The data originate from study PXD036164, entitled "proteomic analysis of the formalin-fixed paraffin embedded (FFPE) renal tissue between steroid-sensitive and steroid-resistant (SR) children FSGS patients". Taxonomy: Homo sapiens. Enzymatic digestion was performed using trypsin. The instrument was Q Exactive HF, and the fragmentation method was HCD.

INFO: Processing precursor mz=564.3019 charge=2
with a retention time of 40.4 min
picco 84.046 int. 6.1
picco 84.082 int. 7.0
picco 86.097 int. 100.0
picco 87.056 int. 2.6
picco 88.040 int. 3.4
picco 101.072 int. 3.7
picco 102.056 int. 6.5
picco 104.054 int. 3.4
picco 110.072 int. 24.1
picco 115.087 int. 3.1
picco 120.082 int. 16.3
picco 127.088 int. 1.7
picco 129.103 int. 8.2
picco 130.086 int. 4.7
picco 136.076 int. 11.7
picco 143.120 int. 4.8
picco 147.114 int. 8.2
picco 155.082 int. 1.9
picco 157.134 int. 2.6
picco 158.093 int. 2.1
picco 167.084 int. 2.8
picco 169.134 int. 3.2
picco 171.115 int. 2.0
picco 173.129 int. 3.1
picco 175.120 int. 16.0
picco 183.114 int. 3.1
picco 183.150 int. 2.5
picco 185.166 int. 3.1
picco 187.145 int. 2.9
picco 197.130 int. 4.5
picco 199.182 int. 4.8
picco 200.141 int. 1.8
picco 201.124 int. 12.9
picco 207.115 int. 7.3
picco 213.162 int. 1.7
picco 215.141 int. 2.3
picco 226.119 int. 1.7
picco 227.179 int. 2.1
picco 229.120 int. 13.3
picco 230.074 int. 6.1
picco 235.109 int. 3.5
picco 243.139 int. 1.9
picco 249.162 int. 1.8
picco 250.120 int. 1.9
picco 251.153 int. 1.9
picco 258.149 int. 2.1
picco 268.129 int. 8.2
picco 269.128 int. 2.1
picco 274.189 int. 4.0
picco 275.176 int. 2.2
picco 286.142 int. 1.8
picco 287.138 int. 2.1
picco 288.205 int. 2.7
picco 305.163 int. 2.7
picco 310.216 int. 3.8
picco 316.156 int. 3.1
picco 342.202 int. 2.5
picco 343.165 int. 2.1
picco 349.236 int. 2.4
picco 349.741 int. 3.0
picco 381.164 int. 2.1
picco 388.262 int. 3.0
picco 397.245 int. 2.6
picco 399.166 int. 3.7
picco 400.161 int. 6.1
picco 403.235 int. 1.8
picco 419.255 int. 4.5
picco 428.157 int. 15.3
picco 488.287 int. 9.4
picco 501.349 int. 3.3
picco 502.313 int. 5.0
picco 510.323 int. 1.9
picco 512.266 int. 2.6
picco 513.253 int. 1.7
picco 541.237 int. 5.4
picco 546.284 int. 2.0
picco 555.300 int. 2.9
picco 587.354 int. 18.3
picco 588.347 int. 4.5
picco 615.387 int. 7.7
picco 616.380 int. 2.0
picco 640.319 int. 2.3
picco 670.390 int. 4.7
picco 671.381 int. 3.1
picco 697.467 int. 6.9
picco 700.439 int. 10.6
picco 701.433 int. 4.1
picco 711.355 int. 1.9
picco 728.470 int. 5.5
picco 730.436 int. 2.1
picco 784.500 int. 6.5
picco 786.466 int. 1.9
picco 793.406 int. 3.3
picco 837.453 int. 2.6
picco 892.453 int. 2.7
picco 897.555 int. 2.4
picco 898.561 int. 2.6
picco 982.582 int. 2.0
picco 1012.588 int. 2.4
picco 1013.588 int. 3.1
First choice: [Formyl]-FDHLVAIER (0.85)
Modified residues: formylation on the N-terminus
Calculated mass: 1126.5771 Da
Share of listed intensity explained: 49%
Bonds covered: 6 of 8
Neutral mass: 1126.589 Da
Order not fixed by the main ion series: F1-D2, I7-E8
Peaks accounted for: {"imm. E-H2O": 84.046, "imm. L/I": 86.097, "imm. D": 88.040, "imm. E": 102.056, "imm. H": 110.072, "imm. F": 120.082, "internal VA-CO": 143.120, "y1-NH3": 158.093, "internal VA": 171.115, "y1": 175.120, "internal LV-CO": 185.166, "internal LV": 213.162, "internal HL": 251.153, "y2-NH3": 287.138, "y6-NH3++": 342.202, "a3": 400.161, "y7++": 419.255, "b3": 428.157, "y4": 488.287, "b4": 541.237, "precursor-H2O++": 555.300, "y5": 587.354, "b5": 640.319, "y6": 700.439, "b6": 711.355}